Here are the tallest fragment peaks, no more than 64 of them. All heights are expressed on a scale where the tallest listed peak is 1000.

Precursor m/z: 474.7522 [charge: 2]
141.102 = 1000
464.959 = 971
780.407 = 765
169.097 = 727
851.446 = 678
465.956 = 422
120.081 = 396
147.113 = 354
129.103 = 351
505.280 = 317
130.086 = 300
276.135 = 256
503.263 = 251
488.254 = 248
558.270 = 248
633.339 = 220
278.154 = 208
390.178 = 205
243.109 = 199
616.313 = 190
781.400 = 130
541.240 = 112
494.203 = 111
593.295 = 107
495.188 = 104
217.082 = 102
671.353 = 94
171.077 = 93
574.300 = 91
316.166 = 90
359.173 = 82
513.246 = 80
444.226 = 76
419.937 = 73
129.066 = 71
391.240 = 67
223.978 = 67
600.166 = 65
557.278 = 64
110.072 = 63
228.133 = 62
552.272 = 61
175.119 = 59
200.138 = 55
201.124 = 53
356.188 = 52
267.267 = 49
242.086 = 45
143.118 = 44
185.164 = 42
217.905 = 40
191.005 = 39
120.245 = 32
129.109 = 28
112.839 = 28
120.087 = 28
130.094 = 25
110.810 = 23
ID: PAFQNLMK
Confidence: 0.99
Modifications: none | Molecular formula: C43H69N11O11S | Calculated mass: 947.4899 Da | Mass error: -0.0 ppm | Matched intensity: 70% | Protein match: Serine/threonine-protein phosphatase 2A 65 kDa regulatory subunit A alpha isoform (PPP2R1A, P30153) | Protein's organism: Homo sapiens | Measured neutral mass: 947.490 Da | Stretches of unproven order: none
Assigned peaks:
141.10  a2+
780.41  y6+
169.10  b2+
851.45  y7+
120.08  imm. F
147.11  y1+
129.10  y1-H2O+
505.28  y4+
130.09  y1-NH3+
276.14  int(FQ)
503.26  int(FQNL)
488.25  y4-NH3+
558.27  b5+
633.34  y5+
278.15  y2+
390.18  int(FQN)
243.11  int(QN)
616.31  y5-NH3+
541.24  b5-NH3+
671.35  b6+
316.17  b3+
359.17  int(NLM)
444.23  b4+
391.24  y3+
228.13  int(NL)
200.14  int(NL-CO)

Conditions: The biological material was derived from Homo sapiens. Which fragmentation method? HCD.